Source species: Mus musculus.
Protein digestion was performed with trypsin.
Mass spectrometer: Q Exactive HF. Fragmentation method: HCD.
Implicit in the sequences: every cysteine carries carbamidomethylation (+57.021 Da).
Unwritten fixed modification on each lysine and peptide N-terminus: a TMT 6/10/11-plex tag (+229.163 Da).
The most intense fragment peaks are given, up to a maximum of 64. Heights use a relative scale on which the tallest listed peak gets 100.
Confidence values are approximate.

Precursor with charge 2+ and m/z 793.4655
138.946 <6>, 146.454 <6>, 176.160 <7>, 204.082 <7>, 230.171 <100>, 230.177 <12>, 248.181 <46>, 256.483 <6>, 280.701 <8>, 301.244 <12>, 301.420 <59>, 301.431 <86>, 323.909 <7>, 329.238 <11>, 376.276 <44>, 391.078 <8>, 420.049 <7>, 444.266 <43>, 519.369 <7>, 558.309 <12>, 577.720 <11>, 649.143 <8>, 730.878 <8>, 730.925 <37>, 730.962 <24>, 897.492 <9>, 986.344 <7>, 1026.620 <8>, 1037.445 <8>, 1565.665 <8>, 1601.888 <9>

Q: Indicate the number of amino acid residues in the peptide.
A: The peptide has 10 residues.

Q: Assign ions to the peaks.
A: 376.276 -> y1; 329.238 -> b1; 444.266 -> b2; 558.309 -> b3; 897.492 -> b6; 301.244 -> a1; 230.171 -> tag ion

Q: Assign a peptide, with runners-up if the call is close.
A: VDNPLEEAIK (confidence 98%)

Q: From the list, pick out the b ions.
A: b1, b2, b3 and b6.